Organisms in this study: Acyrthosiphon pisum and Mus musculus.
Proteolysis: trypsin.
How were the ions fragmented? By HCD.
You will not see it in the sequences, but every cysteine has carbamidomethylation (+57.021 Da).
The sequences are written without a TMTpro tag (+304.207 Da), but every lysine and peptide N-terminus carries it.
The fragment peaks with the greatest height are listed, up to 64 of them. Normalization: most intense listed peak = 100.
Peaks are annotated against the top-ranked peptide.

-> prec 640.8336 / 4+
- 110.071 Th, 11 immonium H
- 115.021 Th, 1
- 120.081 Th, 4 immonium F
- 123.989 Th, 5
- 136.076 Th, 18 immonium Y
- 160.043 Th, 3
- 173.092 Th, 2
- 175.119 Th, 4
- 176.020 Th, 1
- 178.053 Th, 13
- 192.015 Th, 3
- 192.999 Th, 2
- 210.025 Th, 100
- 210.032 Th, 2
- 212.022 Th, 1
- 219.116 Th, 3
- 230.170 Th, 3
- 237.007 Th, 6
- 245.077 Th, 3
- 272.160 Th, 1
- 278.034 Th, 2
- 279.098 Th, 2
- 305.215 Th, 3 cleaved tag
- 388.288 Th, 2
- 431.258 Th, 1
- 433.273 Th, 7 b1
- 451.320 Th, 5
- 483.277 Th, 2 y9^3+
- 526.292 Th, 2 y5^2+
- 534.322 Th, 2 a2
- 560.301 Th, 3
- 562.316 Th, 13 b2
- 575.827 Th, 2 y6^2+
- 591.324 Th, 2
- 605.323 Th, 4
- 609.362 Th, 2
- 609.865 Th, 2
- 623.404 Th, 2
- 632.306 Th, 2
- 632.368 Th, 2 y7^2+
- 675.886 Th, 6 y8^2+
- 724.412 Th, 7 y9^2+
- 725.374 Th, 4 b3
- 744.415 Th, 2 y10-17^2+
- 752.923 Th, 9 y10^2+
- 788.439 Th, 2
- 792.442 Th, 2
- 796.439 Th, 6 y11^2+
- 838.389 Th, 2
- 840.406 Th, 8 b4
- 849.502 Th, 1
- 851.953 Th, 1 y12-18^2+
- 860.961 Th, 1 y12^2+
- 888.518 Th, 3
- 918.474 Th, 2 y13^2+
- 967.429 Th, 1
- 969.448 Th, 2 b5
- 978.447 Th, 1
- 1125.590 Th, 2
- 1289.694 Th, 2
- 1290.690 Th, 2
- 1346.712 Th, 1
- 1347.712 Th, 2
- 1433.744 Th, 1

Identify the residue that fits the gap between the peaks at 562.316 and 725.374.
Observed 163.058, residue mass 163.063, matched to tyrosine (Y).

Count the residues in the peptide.
Residues: 16.

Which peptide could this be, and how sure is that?
#1 QEYDESGPSIVHRKCF - confident

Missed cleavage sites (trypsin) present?
The number of missed sites is 2: after R13 and K14.

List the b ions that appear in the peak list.
b1, b2, b3, b4 and b5.